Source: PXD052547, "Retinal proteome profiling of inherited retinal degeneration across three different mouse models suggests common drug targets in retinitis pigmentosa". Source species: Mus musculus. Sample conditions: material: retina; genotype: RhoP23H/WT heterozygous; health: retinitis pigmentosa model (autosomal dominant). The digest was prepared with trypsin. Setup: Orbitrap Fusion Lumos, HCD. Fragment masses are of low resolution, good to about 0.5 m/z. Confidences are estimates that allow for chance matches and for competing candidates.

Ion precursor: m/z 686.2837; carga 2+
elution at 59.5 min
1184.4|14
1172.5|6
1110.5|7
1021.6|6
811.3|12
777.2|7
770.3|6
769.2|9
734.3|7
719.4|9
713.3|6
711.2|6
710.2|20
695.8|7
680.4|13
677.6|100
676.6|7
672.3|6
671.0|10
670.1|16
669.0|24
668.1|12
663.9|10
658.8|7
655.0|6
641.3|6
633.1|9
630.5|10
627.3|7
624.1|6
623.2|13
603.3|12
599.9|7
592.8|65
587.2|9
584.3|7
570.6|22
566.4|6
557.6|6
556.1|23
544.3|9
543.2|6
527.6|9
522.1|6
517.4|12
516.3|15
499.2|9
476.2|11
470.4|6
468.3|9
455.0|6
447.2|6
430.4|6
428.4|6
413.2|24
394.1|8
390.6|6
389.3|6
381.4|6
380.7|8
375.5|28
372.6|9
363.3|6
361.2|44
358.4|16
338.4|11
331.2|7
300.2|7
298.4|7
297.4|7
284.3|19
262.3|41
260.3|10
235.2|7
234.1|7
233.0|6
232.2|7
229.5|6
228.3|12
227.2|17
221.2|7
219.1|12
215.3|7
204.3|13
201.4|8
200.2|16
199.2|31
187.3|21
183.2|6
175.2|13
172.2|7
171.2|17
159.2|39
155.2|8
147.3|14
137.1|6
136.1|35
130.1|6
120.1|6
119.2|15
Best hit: QADDMTSFDWR, probability 99%
Modified residues: none; Chemical formula: C58H82N16O21S; Monoisotopic mass: 1370.5561 Da; Precursor error: -2.4 ppm; Backbone bonds with an ion: 7 of 10; Source protein: Retinal-specific phospholipid-transporting ATPase ABCA4 (Abca4, O35600); Species: Mus musculus; Precursor neutral mass: 1370.553 Da
Fragment assignments: y1+ at 175.2, y2+ at 361.2, y3+ at 476.2, y4+ at 623.2, y5+ at 710.2, y6+ at 811.3, y9+ at 1172.5, b2-NH3+ at 183.2, b4-NH3+ at 413.2, b5-H2O+ at 543.2, b5-NH3+ at 544.3, precursor-H2O++ at 677.6, imm W at 159.2, y4+ isotope at 624.1, y5+ isotope at 711.2